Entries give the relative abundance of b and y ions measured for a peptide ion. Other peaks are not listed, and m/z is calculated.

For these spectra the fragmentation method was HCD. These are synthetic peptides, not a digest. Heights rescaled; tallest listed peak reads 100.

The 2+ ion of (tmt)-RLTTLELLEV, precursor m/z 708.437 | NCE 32
247.129	5	y2
360.213	2	y3
386.271	1	b1
407.771	2	b5(2+)
472.292	44	b6(2+)
473.297	1	y4
528.834	72	b7(2+)
585.376	73	b8(2+)
600.403	2	b3
649.898	100	b9(2+)
701.451	1	b4
814.535	3	b5
943.577	17	b6
1056.661	22	b7
1169.745	12	b8
1298.788	2	b9

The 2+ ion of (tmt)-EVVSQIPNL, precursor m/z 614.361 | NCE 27
246.145	7	y2
343.198	100	y3
359.213	1	b1
456.282	3	y4
458.281	2	b2
557.350	7	b3
644.382	3	b4
772.440	36	b5
885.524	75	b6

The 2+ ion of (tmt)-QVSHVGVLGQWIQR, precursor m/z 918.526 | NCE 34
175.119	36	y1
303.178	7	y2
358.229	100	b1
416.262	6	y3
457.297	44	b2
468.777	14	b7(2+)
525.319	6	b8(2+)
544.329	44	b3
553.830	7	b9(2+)
602.341	8	y4
617.859	24	b10(2+)
681.388	43	b4
710.899	8	b11(2+)
739.915	2	y13(2+)
767.441	4	b12(2+)
780.457	21	b5
787.421	21	y6
831.470	11	b13(2+)
837.478	14	b6
900.505	25	y7
936.546	14	b7
999.573	7	y8
1049.630	7	b8
1056.595	49	y9
1155.663	21	y10
1234.711	5	b10
1292.722	15	y11
1379.754	20	y12
1478.823	12	y13
1661.932	2	b13

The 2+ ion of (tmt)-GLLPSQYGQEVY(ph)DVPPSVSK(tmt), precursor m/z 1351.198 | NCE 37
287.192	9	b1
376.276	19	y1
400.276	38	b2
463.308	20	y2
513.360	56	b3
562.376	6	y3
649.408	6	y4
697.445	5	b5
746.461	13	y5
825.503	19	b6
843.514	100	y6
942.582	13	y7
988.567	8	b7
1057.609	5	y8
1173.646	6	b9
1302.689	8	b10
1759.814	3	b13

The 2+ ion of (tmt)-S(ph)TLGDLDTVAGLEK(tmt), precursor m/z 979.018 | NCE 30
376.276	51	y1
397.169	31	b1
498.216	3	b2
505.318	25	y2
611.300	11	b3
618.402	8	y3
668.322	8	b4
675.424	37	y4
746.461	40	y5
783.349	37	b5
845.529	13	y6
896.433	9	b6
946.577	100	y7
1011.460	23	b7
1061.604	18	y8
1174.688	39	y9
1211.576	4	b9
1282.613	6	b10
1289.715	6	y10
1346.736	20	y11
1452.719	4	b12
1459.821	8	y12
1560.868	10	y13
1581.761	4	b13

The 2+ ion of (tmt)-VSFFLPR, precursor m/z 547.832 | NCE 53
175.119	42	y1
272.172	35	y2
329.239	42	b1
385.256	5	y3
416.271	100	b2
532.324	4	y4
563.339	63	b3
679.393	2	y5
710.407	11	b4
766.425	4	y6

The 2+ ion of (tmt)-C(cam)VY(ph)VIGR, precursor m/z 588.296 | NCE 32
175.119	78	y1
232.140	100	y2
345.224	8	y3
390.201	41	b1
444.293	8	y4
489.269	30	b2
687.323	13	y5
732.299	36	b3
786.391	26	y6
831.367	75	b4
944.451	63	b5
1001.473	36	b6

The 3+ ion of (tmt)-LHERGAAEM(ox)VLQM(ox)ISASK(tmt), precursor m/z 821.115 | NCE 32
343.254	16	b1
376.276	30	y1
383.232	3	b4(2+)
463.308	35	y2
480.313	3	b2
534.345	35	y3
547.301	19	b8(2+)
609.356	5	b3
611.357	11	y9(2+)
620.819	24	b9(2+)
621.377	100	y4
670.353	32	b10(2+)
726.895	38	b11(2+)
734.461	43	y5
790.924	49	b12(2+)
864.442	24	b13(2+)
881.496	16	y6
920.984	14	b14(2+)
991.516	5	y16(2+)
1009.555	14	y7
1093.595	5	b8
1339.699	3	b10
1452.783	5	b11

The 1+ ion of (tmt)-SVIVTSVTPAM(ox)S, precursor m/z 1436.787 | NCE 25
416.271	5	b2
421.175	11	y4
522.223	8	y5
529.355	8	b3
628.423	22	b4
729.471	13	b5
816.503	16	b6
915.571	32	b7
1016.619	100	b8
1184.709	9	b10
1331.744	8	b11

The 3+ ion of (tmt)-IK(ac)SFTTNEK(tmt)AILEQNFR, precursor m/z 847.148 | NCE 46
175.119	81	y1
300.700	4	b3(2+)
322.187	27	y2
343.254	100	b1
436.230	16	y3
513.360	80	b2
564.289	55	y4
600.392	57	b3
674.401	6	y9(2+)
693.331	15	y5
747.460	26	b4
775.453	21	b9(2+)
806.416	16	y6
810.972	18	b10(2+)
848.508	15	b5
919.500	14	y7
949.556	6	b6
990.537	19	y8
1063.599	13	b7